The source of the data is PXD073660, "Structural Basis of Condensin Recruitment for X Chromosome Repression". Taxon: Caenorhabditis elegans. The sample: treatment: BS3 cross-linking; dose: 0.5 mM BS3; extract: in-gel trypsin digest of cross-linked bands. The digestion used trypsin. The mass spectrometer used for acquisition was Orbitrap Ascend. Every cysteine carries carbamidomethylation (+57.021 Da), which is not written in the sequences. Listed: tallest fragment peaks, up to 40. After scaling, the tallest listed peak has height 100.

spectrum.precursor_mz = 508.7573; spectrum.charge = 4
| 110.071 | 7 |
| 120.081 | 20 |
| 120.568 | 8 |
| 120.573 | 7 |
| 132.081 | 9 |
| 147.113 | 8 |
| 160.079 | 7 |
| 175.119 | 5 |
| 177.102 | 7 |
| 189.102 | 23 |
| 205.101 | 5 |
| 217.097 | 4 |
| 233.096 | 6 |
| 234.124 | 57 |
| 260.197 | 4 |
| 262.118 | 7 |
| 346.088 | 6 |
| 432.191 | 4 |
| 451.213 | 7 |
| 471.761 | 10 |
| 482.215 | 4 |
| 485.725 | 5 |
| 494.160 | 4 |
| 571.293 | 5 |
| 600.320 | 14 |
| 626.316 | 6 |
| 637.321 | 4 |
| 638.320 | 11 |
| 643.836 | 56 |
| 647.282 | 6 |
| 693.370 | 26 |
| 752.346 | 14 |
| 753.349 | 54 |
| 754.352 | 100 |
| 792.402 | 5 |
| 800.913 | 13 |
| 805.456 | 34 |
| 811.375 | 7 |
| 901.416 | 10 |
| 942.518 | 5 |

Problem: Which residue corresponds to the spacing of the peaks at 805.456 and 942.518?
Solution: The spacing comes out at 137.062. That corresponds to histidine (H), residue mass 137.059.

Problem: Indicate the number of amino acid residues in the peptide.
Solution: It has 17 residues.

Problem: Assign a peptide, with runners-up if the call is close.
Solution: MTAQSQVSWAHPEYIKR, probability 99%

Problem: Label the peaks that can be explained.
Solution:
m/z 110.07: immonium H
m/z 175.12: y1
m/z 205.10: a2
m/z 233.10: b2
m/z 432.19: b4
m/z 471.76: y7 2+
m/z 482.22: internal-SWAH
m/z 600.32: y9 2+
m/z 643.84: y10 2+
m/z 647.28: b6
m/z 693.37: y11 2+
m/z 792.40: y13-NH3 2+
m/z 800.91: y13 2+
m/z 805.46: y6
m/z 942.52: y7

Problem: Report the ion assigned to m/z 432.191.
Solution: Assignment for m/z 432.191: b4, i.e. the first 4 residues (MTAQ), charge 1+.